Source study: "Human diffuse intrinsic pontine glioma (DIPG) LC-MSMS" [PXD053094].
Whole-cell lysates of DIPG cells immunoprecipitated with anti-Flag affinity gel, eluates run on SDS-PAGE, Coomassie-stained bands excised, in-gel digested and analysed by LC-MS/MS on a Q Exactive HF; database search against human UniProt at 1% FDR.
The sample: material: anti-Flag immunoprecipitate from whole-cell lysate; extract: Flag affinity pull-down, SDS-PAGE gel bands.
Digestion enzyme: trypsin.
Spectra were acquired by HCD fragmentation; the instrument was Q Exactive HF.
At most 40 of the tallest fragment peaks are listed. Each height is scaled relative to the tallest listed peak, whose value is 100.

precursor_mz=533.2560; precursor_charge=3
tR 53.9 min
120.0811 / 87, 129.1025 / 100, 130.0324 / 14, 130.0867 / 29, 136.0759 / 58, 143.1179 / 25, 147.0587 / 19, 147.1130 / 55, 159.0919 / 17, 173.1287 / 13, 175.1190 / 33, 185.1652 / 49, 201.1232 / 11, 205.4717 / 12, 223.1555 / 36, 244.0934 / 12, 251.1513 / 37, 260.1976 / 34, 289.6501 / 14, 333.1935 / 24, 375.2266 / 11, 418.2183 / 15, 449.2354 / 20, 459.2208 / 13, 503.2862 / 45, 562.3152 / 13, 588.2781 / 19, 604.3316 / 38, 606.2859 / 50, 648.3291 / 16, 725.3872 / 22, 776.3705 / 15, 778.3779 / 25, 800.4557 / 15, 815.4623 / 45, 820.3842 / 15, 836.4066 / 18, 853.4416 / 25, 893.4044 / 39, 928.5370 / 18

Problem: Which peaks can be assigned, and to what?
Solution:
y1 +K	147.1130
y2 +I	260.1976
y3 +D	375.2266
y5 +GA	503.2862
y6 +T	604.3316
y7 +C[Propionamide]	778.3779
y8 +D	893.4044
b5	459.2208
b6 +F	606.2859
b8 +VD	820.3842
y1-H2O	129.1025
y1-NH3	130.0867
b6-H2O	588.2781
int GAD	244.0934
imm F	120.0811

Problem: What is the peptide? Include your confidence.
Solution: GKGDTFVDC[Propionamide]TGADIK [fairly high, 90%]

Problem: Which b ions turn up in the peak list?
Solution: b5, b6 and b8.

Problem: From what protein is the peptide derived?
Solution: SHC SH2 domain-binding protein 1 (SHCBP1, Q8NEM2), residues 418 to 432.

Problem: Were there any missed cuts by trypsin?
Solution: 1 found, after K2.